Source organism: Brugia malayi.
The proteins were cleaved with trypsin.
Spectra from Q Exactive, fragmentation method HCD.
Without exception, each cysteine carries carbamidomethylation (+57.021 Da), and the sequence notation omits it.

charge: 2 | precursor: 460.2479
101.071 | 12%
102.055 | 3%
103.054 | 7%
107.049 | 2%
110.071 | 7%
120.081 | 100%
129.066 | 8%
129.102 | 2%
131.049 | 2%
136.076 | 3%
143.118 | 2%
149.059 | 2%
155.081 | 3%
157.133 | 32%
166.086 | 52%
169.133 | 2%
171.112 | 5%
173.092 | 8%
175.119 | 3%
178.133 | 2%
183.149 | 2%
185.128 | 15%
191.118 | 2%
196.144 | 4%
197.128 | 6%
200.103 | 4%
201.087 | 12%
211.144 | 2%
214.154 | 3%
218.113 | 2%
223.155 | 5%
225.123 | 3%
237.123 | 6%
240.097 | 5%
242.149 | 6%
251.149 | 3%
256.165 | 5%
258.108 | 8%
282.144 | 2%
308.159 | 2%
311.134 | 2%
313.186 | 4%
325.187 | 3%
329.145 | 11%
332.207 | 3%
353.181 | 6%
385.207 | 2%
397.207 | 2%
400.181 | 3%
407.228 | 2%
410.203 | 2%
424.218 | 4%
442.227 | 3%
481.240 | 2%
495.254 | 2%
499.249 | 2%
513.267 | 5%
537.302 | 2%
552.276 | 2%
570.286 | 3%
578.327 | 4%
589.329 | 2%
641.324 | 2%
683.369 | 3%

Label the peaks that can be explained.
101.071 Q immonium; 102.055 E immonium; 120.081 F immonium; 129.066 internal-GA; 143.118 internal-IG-CO; 157.133 a2; 166.086 y1; 171.112 internal-IG; 173.092 internal-AE-CO; 185.128 b2; 201.087 internal-AE; 214.154 internal-QI-CO; 237.123 y2; 240.097 internal-EQ-H2O; 242.149 internal-QI; 256.165 b3; 258.108 internal-EQ; 311.134 internal-AEQ-H2O; 329.145 internal-AEQ; 385.207 b4; 407.228 y4; 442.227 internal-IAEQ; 495.254 b5-H2O; 513.267 b5; 683.369 b7

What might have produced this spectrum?
AIAEQIGAF [near certain]

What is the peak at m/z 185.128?
What appears at m/z 185.128 is b2, namely the first 2 residues (AI), charge 1+.

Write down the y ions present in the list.
y1, y2 and y4.